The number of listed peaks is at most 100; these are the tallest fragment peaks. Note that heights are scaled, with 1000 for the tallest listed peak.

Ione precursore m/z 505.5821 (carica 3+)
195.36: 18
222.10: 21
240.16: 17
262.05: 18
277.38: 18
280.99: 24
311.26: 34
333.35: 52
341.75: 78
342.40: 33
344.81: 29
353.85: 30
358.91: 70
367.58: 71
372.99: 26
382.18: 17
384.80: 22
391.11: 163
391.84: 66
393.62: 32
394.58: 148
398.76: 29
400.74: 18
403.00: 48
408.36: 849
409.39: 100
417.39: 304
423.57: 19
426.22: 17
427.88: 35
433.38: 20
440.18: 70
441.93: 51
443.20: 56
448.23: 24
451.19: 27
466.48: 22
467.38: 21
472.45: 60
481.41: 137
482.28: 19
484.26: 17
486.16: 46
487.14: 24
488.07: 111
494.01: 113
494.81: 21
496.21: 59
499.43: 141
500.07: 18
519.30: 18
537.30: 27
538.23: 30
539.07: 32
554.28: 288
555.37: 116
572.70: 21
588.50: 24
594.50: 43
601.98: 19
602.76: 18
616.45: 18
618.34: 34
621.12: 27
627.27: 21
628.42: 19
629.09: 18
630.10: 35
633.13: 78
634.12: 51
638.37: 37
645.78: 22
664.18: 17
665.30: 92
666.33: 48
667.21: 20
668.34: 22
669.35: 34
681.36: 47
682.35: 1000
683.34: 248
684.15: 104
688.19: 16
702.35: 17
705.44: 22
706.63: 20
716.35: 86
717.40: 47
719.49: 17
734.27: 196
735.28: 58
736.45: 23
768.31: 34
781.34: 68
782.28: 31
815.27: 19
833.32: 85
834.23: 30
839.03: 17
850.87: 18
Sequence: AHYGGFTVQNEASK(+6)
Confidence in the match: secure, 99%
Alternatives: nothing close
Precursor error: -0.8 ppm
Share of listed intensity explained: 61%
Cleavages seen: 6 of 13
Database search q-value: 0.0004
Measured neutral mass: 1513.724 Da
Annotation:
222.10 y2-H2O
391.11 y7^2
408.36 b8-H2O^2
417.39 b8^2
440.18 y4
481.41 b9^2
486.16 b5
499.43 precursor-H2O^3
538.23 b10^2
554.28 y5
555.37 y5 13C
633.13 b6
665.30 y6-NH3
666.33 y6-NH3 13C
682.35 y6
683.34 y6 13C
716.35 b7-H2O
717.40 b7-H2O 13C
734.27 b7
735.28 b7 13C
781.34 y7
782.28 y7 13C
833.32 b8
834.23 b8 13C

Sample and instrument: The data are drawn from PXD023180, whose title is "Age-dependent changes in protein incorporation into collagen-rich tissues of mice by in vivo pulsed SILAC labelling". Taxon: Mus musculus. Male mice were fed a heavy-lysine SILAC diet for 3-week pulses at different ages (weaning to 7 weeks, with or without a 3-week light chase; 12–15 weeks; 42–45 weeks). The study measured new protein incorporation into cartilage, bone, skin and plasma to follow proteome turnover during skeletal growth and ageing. The sample: treatment: pulsed SILAC heavy lysine diet. Digestion protease: trypsin. Peptide fragmentation: CID. Expect fragment mass errors of up to 0.5 m/z.